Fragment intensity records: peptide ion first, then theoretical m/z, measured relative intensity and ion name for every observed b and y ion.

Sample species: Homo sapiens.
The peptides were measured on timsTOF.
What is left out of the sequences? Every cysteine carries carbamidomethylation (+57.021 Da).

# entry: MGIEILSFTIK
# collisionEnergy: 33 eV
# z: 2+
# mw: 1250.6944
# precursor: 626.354
#,m/z,INTENSITY,annotation
1,260.197,236,y2
2,302.153,129,b3
3,361.245,99,y3
4,431.196,580,b4
5,508.313,135,y4
6,544.280,212,b5
7,595.345,495,y5
8,657.364,139,b6
9,708.429,1000,y6
10,744.396,133,b7
11,821.513,600,y7
12,950.556,630,y8
13,992.512,69,b9
14,1063.640,123,y9
15,1120.661,370,y10

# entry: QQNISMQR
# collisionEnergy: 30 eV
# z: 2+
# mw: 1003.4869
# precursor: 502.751
#,m/z,INTENSITY,annotation
1,303.178,188,y2
2,434.218,216,y3
3,521.250,1000,y4
4,571.283,276,b5
5,634.334,556,y5
6,748.377,587,y6
7,830.383,152,b7
8,876.436,119,y7

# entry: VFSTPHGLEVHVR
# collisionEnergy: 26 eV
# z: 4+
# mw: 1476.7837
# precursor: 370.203
#,m/z,INTENSITY,annotation
1,274.187,415,y2
2,411.246,190,y3
3,473.764,1000,y8^2
4,510.315,246,y4
5,522.291,923,y9^2
6,639.357,795,y5
7,752.441,344,y6
8,809.463,190,y7
9,946.522,190,y8
10,1043.574,308,y9

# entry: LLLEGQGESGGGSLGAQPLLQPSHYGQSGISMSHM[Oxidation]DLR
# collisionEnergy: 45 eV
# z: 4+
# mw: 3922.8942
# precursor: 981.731
#,m/z,INTENSITY,annotation
1,469.302,339,b4
2,654.382,509,b6
3,774.356,420,y6
4,840.446,330,b8
5,905.397,1000,y7
6,1185.570,348,y21^2

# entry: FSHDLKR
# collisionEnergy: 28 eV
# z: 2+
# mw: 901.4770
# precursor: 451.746
#,m/z,INTENSITY,annotation
1,303.214,105,y2
2,372.167,62,b3
3,416.298,291,y3
4,487.194,150,b4
5,531.325,1000,y4
6,600.278,46,b5
7,668.384,130,y5
8,728.373,46,b6
9,755.416,276,y6

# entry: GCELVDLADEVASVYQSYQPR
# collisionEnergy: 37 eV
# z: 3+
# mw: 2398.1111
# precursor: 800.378
#,m/z,INTENSITY,annotation
1,272.172,692,y2
2,559.254,338,b5
3,563.294,546,y4
4,564.278,1000,y9^2
5,650.326,461,y5
6,674.281,392,b6
7,778.384,500,y6
8,787.365,508,b7
9,858.403,485,b8
10,941.448,461,y7
11,1040.516,338,y8
12,1127.548,315,y9
13,1198.585,254,y10
14,1359.610,285,b13

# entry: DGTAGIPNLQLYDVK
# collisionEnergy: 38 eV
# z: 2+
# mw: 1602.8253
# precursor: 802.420
#,m/z,INTENSITY,annotation
1,246.181,40,y2
2,274.103,68,b3
3,345.140,39,b4
4,361.208,229,y3
5,402.162,257,b5
6,515.246,299,b6
7,524.271,163,y4
8,612.299,56,b7
9,637.356,69,y5
10,726.342,44,b8
11,765.414,121,y6
12,839.426,28,b9
13,878.498,32,y7
14,967.484,43,b10
15,992.541,57,y8
16,1080.568,52,b11
17,1089.594,1000,y9
18,1202.678,70,y10
19,1243.632,51,b12
20,1259.699,41,y11
21,1330.737,39,y12